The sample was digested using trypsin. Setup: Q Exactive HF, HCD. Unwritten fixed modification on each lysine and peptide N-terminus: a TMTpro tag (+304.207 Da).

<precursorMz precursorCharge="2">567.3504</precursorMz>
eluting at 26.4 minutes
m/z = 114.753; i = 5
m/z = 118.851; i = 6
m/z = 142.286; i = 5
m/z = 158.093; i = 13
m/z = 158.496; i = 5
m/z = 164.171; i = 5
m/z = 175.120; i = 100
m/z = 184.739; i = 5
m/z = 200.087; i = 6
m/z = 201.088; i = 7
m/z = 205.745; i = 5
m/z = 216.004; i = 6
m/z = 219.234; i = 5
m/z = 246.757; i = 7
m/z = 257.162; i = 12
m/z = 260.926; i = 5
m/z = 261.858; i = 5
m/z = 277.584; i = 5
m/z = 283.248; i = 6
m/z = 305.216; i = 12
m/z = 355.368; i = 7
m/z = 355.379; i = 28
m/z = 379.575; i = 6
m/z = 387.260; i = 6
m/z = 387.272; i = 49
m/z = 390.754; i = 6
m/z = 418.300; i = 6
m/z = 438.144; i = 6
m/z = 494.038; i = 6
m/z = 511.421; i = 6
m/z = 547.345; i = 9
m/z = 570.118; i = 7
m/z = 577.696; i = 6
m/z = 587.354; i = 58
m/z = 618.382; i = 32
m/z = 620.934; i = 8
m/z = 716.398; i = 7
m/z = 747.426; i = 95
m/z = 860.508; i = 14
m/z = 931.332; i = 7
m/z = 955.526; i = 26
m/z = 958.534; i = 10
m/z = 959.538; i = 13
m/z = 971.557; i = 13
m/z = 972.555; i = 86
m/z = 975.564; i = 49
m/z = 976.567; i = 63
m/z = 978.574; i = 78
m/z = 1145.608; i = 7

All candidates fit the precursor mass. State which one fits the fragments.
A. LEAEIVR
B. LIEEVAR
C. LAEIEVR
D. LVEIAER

A fits best. Matched b and y ions per candidate: 9 for A, 3 for B, 5 for C and 3 for D.

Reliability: 0.98
Fragment matches: {"158.093": "y1-NH3+", "175.120": "y1+", "201.088": "internal-EA", "257.162": "y2-NH3+", "305.216": "cleaved tag", "387.272": "y3+", "418.300": "b1+", "547.345": "b2+", "587.354": "y5+", "618.382": "b3+", "716.398": "y6+", "747.426": "b4+", "860.508": "b5+"}